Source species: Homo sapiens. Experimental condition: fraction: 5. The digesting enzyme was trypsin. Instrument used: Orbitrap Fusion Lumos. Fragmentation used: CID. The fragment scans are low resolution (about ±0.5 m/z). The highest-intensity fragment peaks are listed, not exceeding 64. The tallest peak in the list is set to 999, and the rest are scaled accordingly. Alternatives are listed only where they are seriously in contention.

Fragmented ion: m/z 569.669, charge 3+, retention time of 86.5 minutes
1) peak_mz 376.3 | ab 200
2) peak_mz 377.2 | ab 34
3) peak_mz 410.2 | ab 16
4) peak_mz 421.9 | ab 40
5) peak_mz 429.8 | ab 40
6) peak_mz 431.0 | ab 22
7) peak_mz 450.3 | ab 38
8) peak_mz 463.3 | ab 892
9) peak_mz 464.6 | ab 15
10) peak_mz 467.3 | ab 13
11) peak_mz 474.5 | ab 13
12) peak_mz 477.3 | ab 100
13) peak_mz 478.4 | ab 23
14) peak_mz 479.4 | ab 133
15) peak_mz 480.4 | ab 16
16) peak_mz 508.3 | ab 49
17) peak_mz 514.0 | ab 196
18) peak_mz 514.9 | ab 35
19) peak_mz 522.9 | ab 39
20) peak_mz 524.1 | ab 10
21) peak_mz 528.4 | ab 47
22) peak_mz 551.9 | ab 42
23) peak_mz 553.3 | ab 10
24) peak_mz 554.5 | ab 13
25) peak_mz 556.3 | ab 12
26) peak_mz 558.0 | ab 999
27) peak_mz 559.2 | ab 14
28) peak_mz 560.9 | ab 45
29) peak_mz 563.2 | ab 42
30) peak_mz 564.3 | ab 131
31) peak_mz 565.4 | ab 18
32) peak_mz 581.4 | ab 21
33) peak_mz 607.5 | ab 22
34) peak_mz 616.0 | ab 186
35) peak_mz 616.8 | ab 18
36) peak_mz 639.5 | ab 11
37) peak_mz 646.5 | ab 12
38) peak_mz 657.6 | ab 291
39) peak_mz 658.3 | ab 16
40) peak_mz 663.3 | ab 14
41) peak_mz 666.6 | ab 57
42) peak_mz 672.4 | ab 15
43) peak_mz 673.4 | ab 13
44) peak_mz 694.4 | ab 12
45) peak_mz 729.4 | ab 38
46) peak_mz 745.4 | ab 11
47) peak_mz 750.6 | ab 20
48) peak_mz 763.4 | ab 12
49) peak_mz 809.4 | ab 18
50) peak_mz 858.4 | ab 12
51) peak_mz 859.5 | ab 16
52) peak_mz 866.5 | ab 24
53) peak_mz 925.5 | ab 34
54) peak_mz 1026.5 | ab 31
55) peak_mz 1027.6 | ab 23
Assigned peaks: 376.3 is y1, 477.3 is y2, 564.3 is y3, 750.6 is y5, 560.9 is y9²⁺, 429.8 is b6²⁺, 479.4 is b7²⁺, 522.9 is b8²⁺, 616.0 is b10²⁺, 1026.5 is b8-H2O, 514.0 is b8-H2O²⁺, 657.6 is b11-H2O²⁺, 377.2 is y1 13C, 478.4 is y2 13C, 565.4 is y3 13C, 1027.6 is b8-H2O 13C
Assignment: (+229.16)-EDLTAVVSVSTK(+229.16)
Certainty: 0.90
Elemental formula: C69[13C]8H133N15[15N]2O25 | Monoisotopic mass: 1705.9868 Da | Organism: Homo sapiens | Neutral mass: 1705.985 Da | Residues whose order the peaks leave open: E1-L3, T4-V6